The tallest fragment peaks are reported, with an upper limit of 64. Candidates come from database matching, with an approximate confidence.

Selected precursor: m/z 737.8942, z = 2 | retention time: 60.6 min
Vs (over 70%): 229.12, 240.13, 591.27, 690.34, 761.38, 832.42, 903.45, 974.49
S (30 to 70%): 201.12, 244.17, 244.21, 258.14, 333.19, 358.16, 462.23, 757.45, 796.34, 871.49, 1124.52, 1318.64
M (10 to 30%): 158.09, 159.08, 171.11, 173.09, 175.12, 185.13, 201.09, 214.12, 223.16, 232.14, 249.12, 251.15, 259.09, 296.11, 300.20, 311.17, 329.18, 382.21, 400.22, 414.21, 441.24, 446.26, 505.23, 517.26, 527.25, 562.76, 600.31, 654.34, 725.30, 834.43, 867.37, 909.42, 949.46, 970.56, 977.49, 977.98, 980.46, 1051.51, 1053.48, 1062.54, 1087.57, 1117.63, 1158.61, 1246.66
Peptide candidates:
* VEEFVNPTIEVAK, almost certain
PTMs: none
Elemental formula: C67H107N15O22
Monoisotopic mass: 1473.7715 Da
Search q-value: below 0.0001
Protein match: ATPase, AAA family protein (EHI_141040, C4M511)
Protein's organism: Entamoeba histolytica
Measured neutral mass: 1473.774 Da
Order taken from the database: V1-E2, P7-I9, E10-K13
Peak assignments: y4 446.26, y7 757.45, y8 871.49, y9 970.56, y10 1117.63, y11 1246.66, b2 229.12, b3 358.16, b4 505.23, a2 201.12
Probable co-eluting peptide: ASVAALDQHC[+57.0215]ALAAAAVEETGR (3+), giving b2 159.08, y1 175.12, y2 232.14, b3 258.14, b4 329.18, y3 333.19, b5 400.22, y4 462.23, y5 591.27, y6 690.34, y7 761.38, y8 832.42, y9 903.45, y10 974.49, b10 1053.48, y11 1087.57, b11 1124.52, y12 1158.61, y13 1318.64

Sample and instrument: The analysed material came from Entamoeba histolytica HM-1:IMSS. Sample conditions: strain: HM-1:IMSS; material: trophozoites; genotype: HA-EhRacM overexpression; treatment: DSP crosslinking; medium: BIS medium; extract: anti-HA co-immunoprecipitation eluate. The digestion used trypsin. Instrument | Orbitrap Fusion Lumos.